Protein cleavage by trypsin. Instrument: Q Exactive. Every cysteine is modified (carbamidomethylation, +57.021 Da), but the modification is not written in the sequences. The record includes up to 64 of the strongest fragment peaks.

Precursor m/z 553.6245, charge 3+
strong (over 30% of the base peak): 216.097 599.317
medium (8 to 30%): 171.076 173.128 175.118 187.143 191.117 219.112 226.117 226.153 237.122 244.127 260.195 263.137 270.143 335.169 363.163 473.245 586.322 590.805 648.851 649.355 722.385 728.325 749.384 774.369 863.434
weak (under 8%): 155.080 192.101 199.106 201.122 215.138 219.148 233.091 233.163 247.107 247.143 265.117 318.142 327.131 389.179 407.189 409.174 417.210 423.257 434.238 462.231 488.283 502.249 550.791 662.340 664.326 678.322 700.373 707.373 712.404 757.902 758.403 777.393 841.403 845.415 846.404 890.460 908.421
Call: SGAFVPGIRPGEQTSR
Confidence: 0.99
Mods: none; Formula: C71H115N23O23; Calculated mass: 1657.8536 Da; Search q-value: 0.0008; Stretches of unproven order: S1-G2, G7-R9, P10-S15
Fragment matches:
m/z 175.118: y_1
m/z 774.369: y_7
m/z 550.791: y_10^2+
m/z 599.317: y_11^2+
m/z 648.851: y_12^2+
m/z 722.385: y_13^2+
m/z 757.902: y_14^2+
m/z 216.097: b_3
m/z 363.163: b_4
m/z 462.231: b_5
m/z 473.245: y_4-H2O
m/z 590.805: y_11-NH3^2+
m/z 749.384: y_14-NH3^2+
m/z 434.238: b_9-H2O^2+
m/z 335.169: a_4
m/z 155.080: int(PG)
m/z 191.117: int(AF-CO)
m/z 219.112: int(AF)
m/z 219.148: int(FV-CO)
m/z 247.143: int(FV)
m/z 649.355: y_12^2+ M+1
m/z 758.403: y_14^2+ M+1